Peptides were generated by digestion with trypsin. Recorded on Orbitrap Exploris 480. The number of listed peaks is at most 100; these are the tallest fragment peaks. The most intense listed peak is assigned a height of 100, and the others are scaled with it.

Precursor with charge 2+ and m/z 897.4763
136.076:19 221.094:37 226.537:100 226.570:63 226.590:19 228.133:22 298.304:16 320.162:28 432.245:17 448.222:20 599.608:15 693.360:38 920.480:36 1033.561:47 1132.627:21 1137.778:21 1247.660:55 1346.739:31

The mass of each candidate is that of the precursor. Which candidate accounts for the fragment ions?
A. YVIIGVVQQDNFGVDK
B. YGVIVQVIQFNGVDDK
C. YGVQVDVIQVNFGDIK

Final answer: C, YGVQVDVIQVNFGDIK.

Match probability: 0.99
Identified fragments: 432.25 = y4 | 693.36 = y6 | 920.48 = y8 | 1033.56 = y9 | 1132.63 = y10 | 1247.66 = y11 | 1346.74 = y12 | 221.09 = b2 | 320.16 = b3 | 448.22 = b4 | 228.13 = internal VQ | 136.08 = immonium Y